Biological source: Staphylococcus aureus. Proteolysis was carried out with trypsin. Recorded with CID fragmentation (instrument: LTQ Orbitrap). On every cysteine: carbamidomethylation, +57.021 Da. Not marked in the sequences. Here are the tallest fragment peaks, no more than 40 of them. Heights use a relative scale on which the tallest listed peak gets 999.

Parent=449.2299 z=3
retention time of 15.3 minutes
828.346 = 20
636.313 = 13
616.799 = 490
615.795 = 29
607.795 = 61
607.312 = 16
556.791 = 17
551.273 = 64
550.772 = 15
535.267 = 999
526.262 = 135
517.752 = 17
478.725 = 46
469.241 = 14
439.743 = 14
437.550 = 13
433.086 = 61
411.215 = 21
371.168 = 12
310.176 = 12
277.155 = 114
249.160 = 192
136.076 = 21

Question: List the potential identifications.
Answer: IYIKDENVHTN
Assignment confidence: 0.99

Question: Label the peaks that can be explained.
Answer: imm. Y = 136.076 | a(2) = 249.160 | b(2) = 277.155 | y(3) = 371.168 | y(8)^2 = 478.725 | y(9)-18^2 = 526.262 | y(9)^2 = 535.267 | b(9)^2 = 556.791 | b(10)^2 = 607.312 | y(10)-18^2 = 607.795 | y(10)^2 = 616.799 | y(7) = 828.346

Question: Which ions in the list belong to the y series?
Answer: y3, y7, y8, y9 and y10.

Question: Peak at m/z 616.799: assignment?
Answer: m/z 616.799 is identified as y(10)^2, representing the last 10 residues (YIKDENVHTN), charge 2+.